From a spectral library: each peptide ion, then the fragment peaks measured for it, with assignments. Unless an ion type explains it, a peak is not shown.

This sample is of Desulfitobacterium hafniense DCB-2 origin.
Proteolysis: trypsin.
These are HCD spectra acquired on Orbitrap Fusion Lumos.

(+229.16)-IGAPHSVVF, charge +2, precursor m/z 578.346
- (110.072) 18 <imm. H>
- (159.114) 4 <int. SV-CO>
- (166.088) 2 <y1>
- (187.109) 3 <int. SV>
- (207.126) 4 <int. PH-CO>
- (225.100) 2 <int. HS>
- (230.172) 6 <intact tag>
- (235.121) 6 <int. PH>
- (265.157) 3 <y2>
- (304.143) 2 <int. PHS-H2O>
- (315.262) 3 <a1>
- (322.154) 2 <int. PHS>
- (343.258) 3 <b1>
- (353.219) 55 <b5++>
- (387.730) 83 <b6-H2O++>
- (396.736) 55 <b6++>
- (400.280) 12 <b2>
- (437.265) 9 <b7-H2O++>
- (443.322) 10 <a3>
- (446.270) 3 <b7++>
- (471.317) 100 <b3>
- (495.805) 1 <b8++>
- (540.376) 1 <a4>
- (568.371) 31 <b4>
- (677.436) 5 <a5>
- (705.431) 5 <b5>
- (764.468) 2 <a6>
- (774.452) 1 <b6-H2O>
- (792.463) 2 <b6>
ID confidence: near certain